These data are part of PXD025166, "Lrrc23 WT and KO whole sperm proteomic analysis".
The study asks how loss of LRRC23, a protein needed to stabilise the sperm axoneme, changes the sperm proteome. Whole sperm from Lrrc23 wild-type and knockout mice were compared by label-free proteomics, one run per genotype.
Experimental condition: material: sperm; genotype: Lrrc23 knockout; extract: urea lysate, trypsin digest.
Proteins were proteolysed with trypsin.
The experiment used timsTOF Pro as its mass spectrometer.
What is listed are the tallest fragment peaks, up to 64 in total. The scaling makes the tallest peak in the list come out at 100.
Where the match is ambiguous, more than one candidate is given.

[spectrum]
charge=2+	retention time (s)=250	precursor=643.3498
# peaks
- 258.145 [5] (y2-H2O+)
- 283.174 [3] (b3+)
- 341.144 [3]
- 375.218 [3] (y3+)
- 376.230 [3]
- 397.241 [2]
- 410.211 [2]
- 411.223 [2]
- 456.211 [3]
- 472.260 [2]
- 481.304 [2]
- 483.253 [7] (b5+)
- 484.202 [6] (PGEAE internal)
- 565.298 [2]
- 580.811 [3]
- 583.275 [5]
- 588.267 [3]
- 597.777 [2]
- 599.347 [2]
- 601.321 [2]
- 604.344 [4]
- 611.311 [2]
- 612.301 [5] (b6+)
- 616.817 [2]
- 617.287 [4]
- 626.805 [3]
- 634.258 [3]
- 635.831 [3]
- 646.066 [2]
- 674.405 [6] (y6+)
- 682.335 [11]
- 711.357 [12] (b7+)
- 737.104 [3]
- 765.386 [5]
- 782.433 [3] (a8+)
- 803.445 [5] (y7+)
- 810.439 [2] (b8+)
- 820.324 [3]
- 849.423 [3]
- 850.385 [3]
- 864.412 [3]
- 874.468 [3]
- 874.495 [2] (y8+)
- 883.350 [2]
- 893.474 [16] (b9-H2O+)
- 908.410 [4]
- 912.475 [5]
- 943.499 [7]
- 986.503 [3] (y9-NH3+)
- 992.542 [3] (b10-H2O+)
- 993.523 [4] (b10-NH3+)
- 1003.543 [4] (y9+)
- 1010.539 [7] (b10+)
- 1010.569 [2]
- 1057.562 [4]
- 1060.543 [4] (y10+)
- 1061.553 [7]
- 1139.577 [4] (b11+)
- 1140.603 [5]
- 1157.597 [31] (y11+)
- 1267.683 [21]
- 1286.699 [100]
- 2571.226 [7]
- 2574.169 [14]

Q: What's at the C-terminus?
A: Lysine, K.

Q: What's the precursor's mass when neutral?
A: That works out to 1284.685 Da: (m/z − 1.00728) × 2.

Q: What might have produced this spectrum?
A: KPGEAEVVTVEK (0.99)